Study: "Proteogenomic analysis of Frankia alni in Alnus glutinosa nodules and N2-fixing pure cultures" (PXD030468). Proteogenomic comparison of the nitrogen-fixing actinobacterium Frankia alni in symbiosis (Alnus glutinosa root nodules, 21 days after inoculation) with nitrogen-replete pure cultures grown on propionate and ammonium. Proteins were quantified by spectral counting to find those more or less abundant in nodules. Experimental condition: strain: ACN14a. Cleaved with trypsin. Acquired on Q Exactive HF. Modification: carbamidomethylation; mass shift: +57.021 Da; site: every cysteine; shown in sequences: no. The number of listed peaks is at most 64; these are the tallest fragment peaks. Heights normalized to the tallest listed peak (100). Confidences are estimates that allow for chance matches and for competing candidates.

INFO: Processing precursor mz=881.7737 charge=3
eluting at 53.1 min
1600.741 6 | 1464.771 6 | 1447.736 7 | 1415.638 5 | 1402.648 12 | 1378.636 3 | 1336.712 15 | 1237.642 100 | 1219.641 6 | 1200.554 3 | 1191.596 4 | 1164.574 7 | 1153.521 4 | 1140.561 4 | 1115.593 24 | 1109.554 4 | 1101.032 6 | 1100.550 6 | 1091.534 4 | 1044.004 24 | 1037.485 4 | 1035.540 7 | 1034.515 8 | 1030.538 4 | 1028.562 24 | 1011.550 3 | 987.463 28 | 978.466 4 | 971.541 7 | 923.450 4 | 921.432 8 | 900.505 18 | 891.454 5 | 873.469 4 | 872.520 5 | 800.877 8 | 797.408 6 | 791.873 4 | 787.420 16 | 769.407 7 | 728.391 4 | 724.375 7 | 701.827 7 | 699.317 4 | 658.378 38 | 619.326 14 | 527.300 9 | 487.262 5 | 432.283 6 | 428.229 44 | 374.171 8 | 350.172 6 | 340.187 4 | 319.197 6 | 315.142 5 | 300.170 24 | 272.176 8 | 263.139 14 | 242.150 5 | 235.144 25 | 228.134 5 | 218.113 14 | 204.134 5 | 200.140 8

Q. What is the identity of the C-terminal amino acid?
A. It is lysine (K).

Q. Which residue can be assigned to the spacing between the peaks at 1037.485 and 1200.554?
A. That is a gap of 163.069, so it matches tyrosine (Y) (residue mass 163.063).

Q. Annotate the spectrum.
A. 658.378: y6+ | 235.144: a2+ | 1028.562: y10+ | 1115.593: y11+ | 900.505: y8+ | 787.420: y7+ | 263.139: b2+ | 200.140: y2-H2O+ | 971.541: y9+ | 769.407: y7-H2O+ | 350.172: b3+ | 319.197: y3+ | 432.283: y4+ | 1415.638: b13+ | 242.150: int GAL | 340.187: int LEP | 699.317: b13-H2O++ | 1037.485: b9+ | 1200.554: b10+ | 1011.550: y10-NH3+

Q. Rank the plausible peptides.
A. VYSLDDKSEYGTGLSGALEPELTAK, very strong

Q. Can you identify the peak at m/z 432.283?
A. m/z 432.283 is due to y4+, that is, the last 4 residues (LTAK), charge 1+.

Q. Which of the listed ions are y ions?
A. y3, y4, y6, y7, y8, y9, y10 and y11.

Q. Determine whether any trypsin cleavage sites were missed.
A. Missed sites: 1, after K7.